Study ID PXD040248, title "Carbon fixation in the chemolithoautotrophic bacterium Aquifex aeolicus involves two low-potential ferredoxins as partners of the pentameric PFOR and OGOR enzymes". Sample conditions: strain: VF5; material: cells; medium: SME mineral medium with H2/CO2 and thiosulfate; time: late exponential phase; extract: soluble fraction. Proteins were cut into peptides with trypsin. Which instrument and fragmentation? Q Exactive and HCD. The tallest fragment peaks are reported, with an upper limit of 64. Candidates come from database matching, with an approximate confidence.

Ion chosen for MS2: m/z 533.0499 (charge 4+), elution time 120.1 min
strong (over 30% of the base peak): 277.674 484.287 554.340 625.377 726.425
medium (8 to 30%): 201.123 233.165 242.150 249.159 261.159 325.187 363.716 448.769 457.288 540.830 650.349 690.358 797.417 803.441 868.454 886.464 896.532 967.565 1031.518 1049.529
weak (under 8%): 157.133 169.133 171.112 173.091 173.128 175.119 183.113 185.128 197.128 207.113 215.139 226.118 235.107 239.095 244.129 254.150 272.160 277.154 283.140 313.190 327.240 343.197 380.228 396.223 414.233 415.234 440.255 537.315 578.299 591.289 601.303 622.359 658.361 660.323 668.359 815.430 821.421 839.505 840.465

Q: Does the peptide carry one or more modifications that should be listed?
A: No, there is none to report.

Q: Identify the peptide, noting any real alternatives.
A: EVDKPVFAYIAGITAPPGKR (confidence 0.99)

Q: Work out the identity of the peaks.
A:
int. IA-CO	157.133
int. PV-CO	169.133
int. GI	171.112
int. TA	173.091
y(1)	175.119
int. IA	185.128
int. PV	197.128
a(2)	201.123
int. AY-CO	207.113
int. IT	215.139
int. AY	235.107
int. IAG	242.150
int. DK	244.129
int. YI-CO	249.159
int. GIT-H2O	254.150
int. GIT	272.160
int. YI	277.154
y(5)^2	277.674
y(6)^2	313.190
int. VDK	343.197
y(7)^2	363.716
int. PPGK	380.228
int. PVFA	415.234
y(9)^2	448.769
y(4)	457.288
y(10)^2	484.287
y(5)-NH3	537.315
y(11)^2	540.830
y(5)	554.340
int. PVFAY	578.299
y(12)^2	622.359
y(6)	625.377
b(6)-H2O	650.349
b(6)	668.359
y(7)	726.425
b(7)-H2O	797.417
b(7)	815.430
y(8)	839.505
b(8)-H2O	868.454
b(8)	886.464
y(9)	896.532
y(10)	967.565
b(9)-H2O	1031.518
b(9)	1049.529

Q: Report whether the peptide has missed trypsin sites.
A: 1 altogether: after K19.